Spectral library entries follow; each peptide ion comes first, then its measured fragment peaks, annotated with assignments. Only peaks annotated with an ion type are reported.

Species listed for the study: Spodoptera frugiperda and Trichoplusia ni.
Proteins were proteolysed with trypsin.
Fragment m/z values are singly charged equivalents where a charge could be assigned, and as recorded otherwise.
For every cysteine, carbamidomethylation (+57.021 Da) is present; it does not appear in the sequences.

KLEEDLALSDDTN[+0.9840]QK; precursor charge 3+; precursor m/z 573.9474
129.102 63 y1-H2O
130.087 25 y1-NH3
147.113 43 y1
257.161 48 y2-H2O
258.145 94 y2-NH3
275.171 100 y2
390.199 27 y3
487.204 11 LEED internal
491.247 26 y4
597.286 13 b5-H2O
606.274 17 y5
615.298 51 b5
700.389 11 a6
721.298 16 y6
728.383 51 b6
771.427 13 a7
781.409 11 b7-H2O
799.420 66 b7
808.332 40 y7
Match probability: 99%

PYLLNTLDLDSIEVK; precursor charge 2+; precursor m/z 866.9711
129.102 20 y1-H2O
130.086 12 y1-NH3
136.076 30 imm(Y)
147.113 23 y1
233.129 65 a2
246.182 13 y2
261.124 100 b2
329.182 6 LNT internal
357.213 9 y3-H2O
374.209 52 b3
575.340 15 y5
690.366 6 y6
803.456 9 y7
918.480 10 y8
1031.554 8 y9
1132.606 11 y10
1246.649 16 y11
1359.735 7 y12
1472.826 5 y13
Match probability: 99%

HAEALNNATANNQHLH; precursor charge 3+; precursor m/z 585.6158
110.072 100 imm(H)
145.097 8 AT-CO internal
156.077 49 y1
158.092 6 NA-CO internal
173.092 8 AT internal
181.108 16 a2
186.087 5 NA internal
201.086 7 AE internal
209.103 48 b2
229.093 15 NN internal
251.150 22 y2-H2O
269.161 15 y2
272.124 7 AEA internal
320.135 16 b3-H2O
338.145 16 b3
380.165 5 NQH internal
391.172 6 b4-H2O
406.220 20 y3
409.183 66 b4
494.207 9 NNQH internal
494.271 9 a5
517.252 6 y4-NH3
522.268 57 b5
636.310 56 b6
648.322 6 y5
733.328 28 b7-NH3
745.336 10 y6-NH3
750.353 63 b7
762.361 20 y6
804.365 7 b8-NH3
816.375 5 y7-NH3
821.391 19 b8
833.401 26 y7
905.414 6 b9-NH3
917.423 6 y8-NH3
934.448 20 y8
Match probability: 99%